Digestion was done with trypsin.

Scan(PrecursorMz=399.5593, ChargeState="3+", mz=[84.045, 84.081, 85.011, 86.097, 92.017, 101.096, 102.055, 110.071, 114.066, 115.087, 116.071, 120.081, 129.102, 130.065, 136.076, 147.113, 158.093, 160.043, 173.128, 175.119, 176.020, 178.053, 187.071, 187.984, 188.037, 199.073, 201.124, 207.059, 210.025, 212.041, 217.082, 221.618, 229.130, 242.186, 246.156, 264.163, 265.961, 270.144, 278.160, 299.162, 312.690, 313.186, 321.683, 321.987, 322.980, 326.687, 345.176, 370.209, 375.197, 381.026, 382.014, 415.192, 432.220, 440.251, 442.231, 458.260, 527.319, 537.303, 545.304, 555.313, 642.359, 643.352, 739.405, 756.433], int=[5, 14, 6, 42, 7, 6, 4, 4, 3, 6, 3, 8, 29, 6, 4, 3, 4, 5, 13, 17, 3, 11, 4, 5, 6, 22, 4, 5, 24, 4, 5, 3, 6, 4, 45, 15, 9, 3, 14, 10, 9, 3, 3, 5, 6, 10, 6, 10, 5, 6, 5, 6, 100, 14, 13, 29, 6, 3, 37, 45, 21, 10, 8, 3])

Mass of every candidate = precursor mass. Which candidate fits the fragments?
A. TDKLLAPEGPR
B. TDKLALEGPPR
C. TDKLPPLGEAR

Choice C (TDKLPPLGEAR). The matched b and y ions number 6 for A, 6 for B and 15 for C.

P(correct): 99%
Ion assignments: {"432.220": "y4", "555.313": "b5", "246.156": "y2", "86.097": "immonium L/I", "545.304": "y5", "458.260": "b4", "199.073": "b2-H2O", "642.359": "y6", "175.119": "y1", "278.160": "b5^2+", "440.251": "b4-H2O", "84.081": "immonium K-NH3", "326.687": "b6^2+", "370.209": "y7^2+", "739.405": "y7", "345.176": "b3", "229.130": "y2-NH3", "527.319": "a5", "415.192": "y4-NH3", "84.045": "immonium E-H2O", "375.197": "y3", "217.082": "b2", "187.071": "internal-GE", "158.093": "y1-NH3", "242.186": "internal-KL", "102.055": "immonium E", "537.303": "b5-H2O", "321.683": "y6^2+"}